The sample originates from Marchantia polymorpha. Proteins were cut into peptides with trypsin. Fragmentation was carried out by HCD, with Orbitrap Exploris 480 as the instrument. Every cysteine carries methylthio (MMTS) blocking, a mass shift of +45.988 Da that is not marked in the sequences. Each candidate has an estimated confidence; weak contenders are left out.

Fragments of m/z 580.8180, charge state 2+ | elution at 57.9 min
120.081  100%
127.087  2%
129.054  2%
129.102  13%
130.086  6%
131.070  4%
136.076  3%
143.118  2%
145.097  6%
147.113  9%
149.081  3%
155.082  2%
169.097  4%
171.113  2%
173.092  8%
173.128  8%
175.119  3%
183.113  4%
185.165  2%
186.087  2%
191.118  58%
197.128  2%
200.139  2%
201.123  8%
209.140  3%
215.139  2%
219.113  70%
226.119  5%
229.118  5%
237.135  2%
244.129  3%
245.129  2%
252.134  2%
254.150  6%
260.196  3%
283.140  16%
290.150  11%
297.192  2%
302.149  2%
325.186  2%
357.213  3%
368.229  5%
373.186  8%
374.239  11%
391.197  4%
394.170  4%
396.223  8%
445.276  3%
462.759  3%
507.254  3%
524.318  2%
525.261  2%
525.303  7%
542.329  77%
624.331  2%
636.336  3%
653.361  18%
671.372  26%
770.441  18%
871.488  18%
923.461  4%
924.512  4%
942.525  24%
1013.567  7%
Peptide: FAATVEPANLK
Match probability: 99%
Modifications: none; Mass error: -2.0 ppm; Matched intensity: 88%; Bond coverage: 10 of 10; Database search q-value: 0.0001
Explained peaks: 120.081 F immonium, 129.102 y1-H2O, 130.086 y1-NH3, 145.097 int(AT-CO), 147.113 y1, 155.082 int(AT-H2O), 169.097 int(PA), 173.092 int(AT), 173.128 int(TV-CO), 183.113 int(TV-H2O), 186.087 int(AN), 191.118 a2, 201.123 int(TV), 219.113 b2, 226.119 int(AAT-H2O), 229.118 int(VE), 244.129 int(AAT), 260.196 y2, 283.140 int(PAN), 290.150 b3, 357.213 y3-NH3, 373.186 b4-H2O, 374.239 y3, 391.197 b4, 396.223 int(PANL), 445.276 y4, 462.759 y9-H2O 2+, 525.303 y5-NH3, 542.329 y5, 653.361 y6-H2O, 671.372 y6, 770.441 y7, 871.488 y8, 924.512 y9-H2O, 942.525 y9, 1013.567 y10